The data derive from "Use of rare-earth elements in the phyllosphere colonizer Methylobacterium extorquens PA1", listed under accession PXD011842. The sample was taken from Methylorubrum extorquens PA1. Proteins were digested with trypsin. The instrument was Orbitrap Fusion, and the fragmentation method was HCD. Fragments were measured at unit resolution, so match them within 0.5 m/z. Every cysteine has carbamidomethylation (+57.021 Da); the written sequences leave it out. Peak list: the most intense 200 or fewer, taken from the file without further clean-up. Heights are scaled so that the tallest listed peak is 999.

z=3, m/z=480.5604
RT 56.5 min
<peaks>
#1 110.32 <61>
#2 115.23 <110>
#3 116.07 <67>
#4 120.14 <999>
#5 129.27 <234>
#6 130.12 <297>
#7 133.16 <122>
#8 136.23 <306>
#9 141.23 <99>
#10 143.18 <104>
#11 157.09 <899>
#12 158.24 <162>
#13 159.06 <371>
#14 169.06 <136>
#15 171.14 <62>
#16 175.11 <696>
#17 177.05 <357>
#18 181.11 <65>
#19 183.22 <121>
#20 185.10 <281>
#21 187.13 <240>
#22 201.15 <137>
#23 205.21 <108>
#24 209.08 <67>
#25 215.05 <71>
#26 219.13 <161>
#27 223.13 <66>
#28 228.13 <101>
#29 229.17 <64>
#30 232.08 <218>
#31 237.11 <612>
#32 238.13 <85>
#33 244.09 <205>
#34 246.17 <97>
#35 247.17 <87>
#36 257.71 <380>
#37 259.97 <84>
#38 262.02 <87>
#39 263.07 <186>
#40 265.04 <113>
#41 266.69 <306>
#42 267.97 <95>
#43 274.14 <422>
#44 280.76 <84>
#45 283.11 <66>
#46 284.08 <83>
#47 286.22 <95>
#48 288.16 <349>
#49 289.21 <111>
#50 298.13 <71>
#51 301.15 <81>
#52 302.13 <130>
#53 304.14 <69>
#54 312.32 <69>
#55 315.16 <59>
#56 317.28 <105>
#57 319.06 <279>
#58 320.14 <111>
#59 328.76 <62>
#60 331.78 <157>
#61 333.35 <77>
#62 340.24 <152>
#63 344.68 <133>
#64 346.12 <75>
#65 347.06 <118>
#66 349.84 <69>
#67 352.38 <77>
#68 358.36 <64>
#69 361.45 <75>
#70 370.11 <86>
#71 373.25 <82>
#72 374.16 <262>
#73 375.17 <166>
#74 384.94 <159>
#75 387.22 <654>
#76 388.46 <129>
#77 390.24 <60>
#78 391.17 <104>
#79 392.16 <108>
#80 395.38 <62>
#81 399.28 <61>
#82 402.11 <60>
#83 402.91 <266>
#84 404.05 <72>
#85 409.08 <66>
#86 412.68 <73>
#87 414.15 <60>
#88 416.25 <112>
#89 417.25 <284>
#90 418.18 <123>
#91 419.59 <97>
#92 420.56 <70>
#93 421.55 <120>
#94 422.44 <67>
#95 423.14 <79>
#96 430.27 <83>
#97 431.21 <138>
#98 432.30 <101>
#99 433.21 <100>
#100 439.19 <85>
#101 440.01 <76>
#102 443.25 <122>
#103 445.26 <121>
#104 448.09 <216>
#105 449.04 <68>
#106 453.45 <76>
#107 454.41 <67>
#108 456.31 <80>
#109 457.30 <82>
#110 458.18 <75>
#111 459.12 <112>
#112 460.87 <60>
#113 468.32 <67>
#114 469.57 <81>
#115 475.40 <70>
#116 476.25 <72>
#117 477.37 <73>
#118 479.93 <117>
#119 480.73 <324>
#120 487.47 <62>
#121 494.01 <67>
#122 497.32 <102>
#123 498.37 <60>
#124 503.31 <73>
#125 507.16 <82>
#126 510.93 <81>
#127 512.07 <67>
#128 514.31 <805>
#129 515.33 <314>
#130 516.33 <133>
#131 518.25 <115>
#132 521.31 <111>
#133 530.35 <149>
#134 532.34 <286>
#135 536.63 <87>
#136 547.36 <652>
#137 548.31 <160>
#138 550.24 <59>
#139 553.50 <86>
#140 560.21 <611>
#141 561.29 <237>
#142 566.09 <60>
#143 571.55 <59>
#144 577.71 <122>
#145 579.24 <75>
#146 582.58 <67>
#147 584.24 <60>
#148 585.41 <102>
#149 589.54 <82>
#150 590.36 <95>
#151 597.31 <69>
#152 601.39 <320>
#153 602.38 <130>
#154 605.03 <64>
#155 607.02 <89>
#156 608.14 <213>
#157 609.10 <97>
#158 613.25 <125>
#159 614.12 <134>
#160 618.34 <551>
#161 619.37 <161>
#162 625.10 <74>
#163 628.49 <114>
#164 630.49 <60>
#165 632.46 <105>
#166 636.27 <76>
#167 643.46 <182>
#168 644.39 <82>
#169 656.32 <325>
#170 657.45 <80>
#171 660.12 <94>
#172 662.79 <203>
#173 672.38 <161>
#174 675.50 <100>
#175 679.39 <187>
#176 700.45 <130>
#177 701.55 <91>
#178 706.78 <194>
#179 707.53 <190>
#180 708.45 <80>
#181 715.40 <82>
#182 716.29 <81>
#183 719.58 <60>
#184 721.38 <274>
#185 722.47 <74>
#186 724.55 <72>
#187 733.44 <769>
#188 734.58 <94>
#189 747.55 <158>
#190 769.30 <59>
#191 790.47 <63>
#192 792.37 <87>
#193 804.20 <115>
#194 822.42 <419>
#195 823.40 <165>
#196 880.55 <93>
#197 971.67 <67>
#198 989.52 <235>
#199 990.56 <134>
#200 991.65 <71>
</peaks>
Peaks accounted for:
  175.11 y1
  274.14 y2
  387.22 y3
  547.36 y4
  618.34 y5
  733.44 y6
  374.16 b3
  560.21 b4
  822.42 b6
  157.09 y1-H2O
  346.12 a3
  120.14 immonium F
  159.06 immonium W
  548.31 y4 isotope
  561.29 b4 isotope
  619.37 y5 isotope
  734.58 y6 isotope
  823.40 b6 isotope
ID: RCGWFDACLVR (0.99)
Molecular formula: C62H94N20O16S2 | Calculated monoisotopic mass: 1438.6598 Da | Bond coverage: 8 of 10 | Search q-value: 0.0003 | Protein: Adenylosuccinate synthetase (purA, B7L289) | Protein's organism: Methylorubrum extorquens | Residues the ladder does not order: R1-G3